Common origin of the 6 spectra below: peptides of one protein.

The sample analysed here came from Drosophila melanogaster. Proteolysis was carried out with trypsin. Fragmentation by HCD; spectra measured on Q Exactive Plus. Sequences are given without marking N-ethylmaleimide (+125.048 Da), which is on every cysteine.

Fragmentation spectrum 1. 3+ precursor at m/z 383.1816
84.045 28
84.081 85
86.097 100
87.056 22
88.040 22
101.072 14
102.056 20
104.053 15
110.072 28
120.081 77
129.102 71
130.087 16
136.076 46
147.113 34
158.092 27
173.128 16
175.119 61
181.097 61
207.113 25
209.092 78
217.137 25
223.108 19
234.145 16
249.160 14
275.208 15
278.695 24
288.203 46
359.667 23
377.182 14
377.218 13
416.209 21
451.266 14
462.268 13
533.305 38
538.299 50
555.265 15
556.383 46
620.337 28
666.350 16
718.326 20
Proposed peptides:
* NAMLYENHR (firm)
Marked peaks: y1 175.119, y4 555.265, y5 718.326, y5^2 359.667, y6^2 416.209, a1 87.056, a2 158.092, prec-H2O^3 377.182, immonium E-H2O 84.045, immonium L/I 86.097, immonium E 102.056, immonium M 104.053, immonium H 110.072, immonium Y 136.076

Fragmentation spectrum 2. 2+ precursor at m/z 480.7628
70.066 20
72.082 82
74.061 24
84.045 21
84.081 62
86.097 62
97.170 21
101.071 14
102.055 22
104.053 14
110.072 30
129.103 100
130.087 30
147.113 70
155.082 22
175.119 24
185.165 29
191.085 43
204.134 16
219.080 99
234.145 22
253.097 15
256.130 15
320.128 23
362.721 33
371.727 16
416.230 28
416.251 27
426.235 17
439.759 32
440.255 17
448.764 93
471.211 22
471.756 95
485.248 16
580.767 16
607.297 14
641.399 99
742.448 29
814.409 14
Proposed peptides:
* M[+15.9949]ATPKPTAK (firm)
Marked peaks: y1 147.113, y4 416.251, y6 641.399, y7 742.448, y7^2 371.727, b2 219.080, b3 320.128, b8 814.409, y1-H2O 129.103, y1-NH3 130.087, y7-H2O^2 362.721, b2-CH4SO 155.082, b3-CH4SO 256.130, a2 191.085, prec-CH4SO^2 448.764, prec-H2O^2 471.756, immonium P 70.066, immonium T 74.061, immonium K-NH3 84.081, immonium M 104.053

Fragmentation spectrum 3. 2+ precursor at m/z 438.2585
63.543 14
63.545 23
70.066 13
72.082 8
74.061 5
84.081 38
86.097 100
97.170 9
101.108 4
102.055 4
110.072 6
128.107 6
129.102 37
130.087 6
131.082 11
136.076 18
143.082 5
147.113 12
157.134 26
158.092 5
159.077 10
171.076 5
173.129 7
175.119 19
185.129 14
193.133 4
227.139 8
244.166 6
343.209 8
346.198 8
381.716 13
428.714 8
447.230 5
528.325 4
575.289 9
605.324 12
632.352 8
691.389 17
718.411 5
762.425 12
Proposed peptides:
* LAYRQPK (firm)
Marked peaks: y1 147.113, y2 244.166, y4 528.325, y5 691.389, y5^2 346.198, y6 762.425, y6^2 381.716, b2 185.129, b5 632.352, y1-H2O 129.102, y1-NH3 130.087, y2-NH3 227.139, a2 157.134, immonium P 70.066, immonium K-NH3 84.081, immonium L/I 86.097, immonium K 101.108, immonium Y 136.076

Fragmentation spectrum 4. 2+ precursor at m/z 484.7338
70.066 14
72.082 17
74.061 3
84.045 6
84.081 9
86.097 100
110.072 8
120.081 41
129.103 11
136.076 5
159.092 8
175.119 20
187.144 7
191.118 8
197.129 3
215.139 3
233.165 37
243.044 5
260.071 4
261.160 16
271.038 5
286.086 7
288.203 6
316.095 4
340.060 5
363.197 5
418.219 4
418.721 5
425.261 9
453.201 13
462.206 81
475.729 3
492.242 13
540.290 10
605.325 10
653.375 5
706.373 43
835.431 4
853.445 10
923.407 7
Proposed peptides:
* CSLDHIR (firm)
Marked peaks: y1 175.119, y2 288.203, y3 425.261, y4 540.290, y5 653.375, b2 316.095, prec-H2O^2 475.729, immonium L/I 86.097, immonium H 110.072
Apparently also in the isolation window: IFTIESTR, charge 2, m/z 483.77; its peaks: b2 261.160, y3 363.197, y4 492.242, y5 605.325, y6 706.373, y7 853.445

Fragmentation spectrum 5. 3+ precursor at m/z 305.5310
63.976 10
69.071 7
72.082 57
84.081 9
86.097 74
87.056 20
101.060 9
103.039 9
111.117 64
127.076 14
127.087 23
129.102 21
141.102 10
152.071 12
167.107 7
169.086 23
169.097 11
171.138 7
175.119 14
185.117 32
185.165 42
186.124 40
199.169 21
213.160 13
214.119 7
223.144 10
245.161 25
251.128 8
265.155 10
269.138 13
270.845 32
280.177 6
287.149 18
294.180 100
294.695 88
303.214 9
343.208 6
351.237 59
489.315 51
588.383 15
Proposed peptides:
* NVLVSVKR (firm)
Marked peaks: y1 175.119, y2 303.214, y4 489.315, y4^2 245.161, y5 588.383, y5^2 294.695, y6^2 351.237, b2 214.119, a1 87.056, a2 186.124, int(VL-CO) 185.165, int(VL) 213.160, immonium V 72.082, immonium K-NH3 84.081, immonium L/I 86.097

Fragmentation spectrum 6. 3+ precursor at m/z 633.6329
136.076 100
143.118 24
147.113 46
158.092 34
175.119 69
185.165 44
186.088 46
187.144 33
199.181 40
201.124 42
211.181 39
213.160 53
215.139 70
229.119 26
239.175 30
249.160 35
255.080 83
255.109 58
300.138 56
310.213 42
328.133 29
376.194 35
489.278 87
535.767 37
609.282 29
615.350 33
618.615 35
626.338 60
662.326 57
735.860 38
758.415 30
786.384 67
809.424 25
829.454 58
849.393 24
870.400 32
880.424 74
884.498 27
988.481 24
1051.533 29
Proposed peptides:
* CVTFKEYNYHLNSR (firm)
Marked peaks: y1 175.119, y3 376.194, y4 489.278, y5 626.338, y10^2 662.326, y11^2 735.860, y12^2 786.384, b2 328.133, y1-NH3 158.092, a2 300.138, immonium Y 136.076

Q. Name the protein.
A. Ciz1 zinc finger protein, isoform A (Ciz1, Q9VT61).

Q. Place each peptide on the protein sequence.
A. CVTFKEYNYHLNSR (483-496), LAYRQPK (545-551), NAMLYENHR (580-588), CSLDHIR (589-595), MATPKPTAK (870-878), NVLVSVKR (890-897).

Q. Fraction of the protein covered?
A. Of the 919 residues in the protein, the peptides cover 54, or 6%.